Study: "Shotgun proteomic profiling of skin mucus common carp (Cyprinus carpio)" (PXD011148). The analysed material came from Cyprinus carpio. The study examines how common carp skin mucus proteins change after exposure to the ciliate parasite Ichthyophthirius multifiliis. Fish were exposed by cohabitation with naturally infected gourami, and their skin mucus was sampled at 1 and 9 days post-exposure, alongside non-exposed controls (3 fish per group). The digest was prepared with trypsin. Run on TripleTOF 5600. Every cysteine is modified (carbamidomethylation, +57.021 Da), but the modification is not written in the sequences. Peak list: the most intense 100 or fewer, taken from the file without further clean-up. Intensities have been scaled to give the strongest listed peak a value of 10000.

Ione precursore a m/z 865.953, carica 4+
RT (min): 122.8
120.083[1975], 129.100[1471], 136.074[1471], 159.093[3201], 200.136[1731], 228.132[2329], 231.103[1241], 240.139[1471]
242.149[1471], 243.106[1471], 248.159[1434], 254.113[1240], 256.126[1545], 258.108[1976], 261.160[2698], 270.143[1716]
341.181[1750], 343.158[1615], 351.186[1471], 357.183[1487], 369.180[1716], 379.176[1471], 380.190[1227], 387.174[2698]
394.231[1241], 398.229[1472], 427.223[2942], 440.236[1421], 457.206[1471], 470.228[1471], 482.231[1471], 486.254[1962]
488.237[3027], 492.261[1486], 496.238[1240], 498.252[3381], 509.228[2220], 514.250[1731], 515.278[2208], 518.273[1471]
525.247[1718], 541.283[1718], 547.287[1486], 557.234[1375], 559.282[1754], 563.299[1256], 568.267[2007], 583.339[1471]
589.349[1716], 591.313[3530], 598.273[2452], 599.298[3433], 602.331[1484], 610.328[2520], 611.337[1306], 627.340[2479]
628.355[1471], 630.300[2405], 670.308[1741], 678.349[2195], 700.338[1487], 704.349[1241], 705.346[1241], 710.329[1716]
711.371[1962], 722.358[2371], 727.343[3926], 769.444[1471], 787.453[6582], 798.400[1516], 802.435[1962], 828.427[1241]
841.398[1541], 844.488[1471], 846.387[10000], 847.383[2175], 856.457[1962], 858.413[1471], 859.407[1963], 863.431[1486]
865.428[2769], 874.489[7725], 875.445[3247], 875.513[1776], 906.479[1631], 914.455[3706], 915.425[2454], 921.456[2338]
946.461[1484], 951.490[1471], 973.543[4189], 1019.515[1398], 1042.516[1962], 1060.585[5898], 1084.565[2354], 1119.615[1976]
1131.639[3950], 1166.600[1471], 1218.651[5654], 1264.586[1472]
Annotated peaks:
- 120.083: immonium F
- 129.100: y1-H2O
- 159.093: immonium W
- 248.159: y2
- 270.143: b3-H2O
- 343.158: internal-GDVA
- 394.231: y7++
- 498.252: b5-NH3
- 515.278: b5
- 589.349: y5
- 628.355: b6
- 769.444: y7-H2O
- 787.453: y7
- 874.489: y8
- 914.455: b9
- 973.543: y9
- 1060.585: y10
- 1084.565: b11
- 1131.639: y11
- 1166.600: b12-NH3
- 1218.651: y12
Proposed sequence: VSTLNINGDVAVNLSGFLQNWSASVSPTEVITK (90%)
Chemical formula: C153H246N40O51 | Matched intensity: 29% | Bonds covered: 12 of 32 | Source protein: Uncharacterized protein lgals4 isoform X1 (lgals4, A0A9R0BD24) | Protein positions: 1183-1215 | Neutral mass: 3459.783 Da | Order not fixed by the main ion series: V1-N5, N7-D9, V10-A11, V12-W21, P27-T28, E29-I31, T32-K33